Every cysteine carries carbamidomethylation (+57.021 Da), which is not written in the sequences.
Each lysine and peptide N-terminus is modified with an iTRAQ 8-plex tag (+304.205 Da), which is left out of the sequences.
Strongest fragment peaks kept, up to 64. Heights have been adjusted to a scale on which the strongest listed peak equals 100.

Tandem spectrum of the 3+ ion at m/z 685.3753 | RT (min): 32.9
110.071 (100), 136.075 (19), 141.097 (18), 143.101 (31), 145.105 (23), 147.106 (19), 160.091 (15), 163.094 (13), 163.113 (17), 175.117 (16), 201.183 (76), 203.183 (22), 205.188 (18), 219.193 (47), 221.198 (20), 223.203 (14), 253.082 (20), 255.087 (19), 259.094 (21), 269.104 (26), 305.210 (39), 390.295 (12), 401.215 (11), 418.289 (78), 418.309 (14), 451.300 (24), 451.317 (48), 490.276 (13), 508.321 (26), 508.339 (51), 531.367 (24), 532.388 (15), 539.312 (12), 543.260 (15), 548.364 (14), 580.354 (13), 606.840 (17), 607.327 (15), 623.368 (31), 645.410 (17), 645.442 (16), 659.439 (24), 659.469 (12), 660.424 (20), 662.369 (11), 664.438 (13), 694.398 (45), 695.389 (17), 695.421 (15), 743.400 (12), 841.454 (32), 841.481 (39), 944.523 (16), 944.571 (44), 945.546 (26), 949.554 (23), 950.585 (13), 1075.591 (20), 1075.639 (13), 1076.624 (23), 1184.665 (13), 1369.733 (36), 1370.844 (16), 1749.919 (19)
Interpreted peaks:
y1: 451.32
y2: 508.34
y3: 623.37
y4: 694.40
y5: 841.48
b1: 418.29
b3: 659.44
b6: 944.57
b7: 1075.59
b8(2+): 606.84
a1: 390.30
immonium H: 110.07
cleaved tag: 305.21
Best candidate: ILQVADMHFADGK selected as M+1, probability 0.85 or another sequence or form, probability 0.15
Calculated monoisotopic mass: 2052.1288 Da
Explained intensity: 35%
Bond coverage: 9 of 12
Taxon: Arachis hypogaea
Residues the ladder does not order: L2-Q3, V4-D6

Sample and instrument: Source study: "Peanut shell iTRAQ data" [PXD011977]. The sample under study is from Arachis hypogaea. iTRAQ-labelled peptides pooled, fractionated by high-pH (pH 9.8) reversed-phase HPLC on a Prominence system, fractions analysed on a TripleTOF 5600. Conditions of this sample: run type: fraction series; material: shell; extract: high-pH reversed-phase peptide fraction; itraq channels: mixed treatment conditions. Cleavage enzyme: trypsin. Acquisition was done on TripleTOF 5600.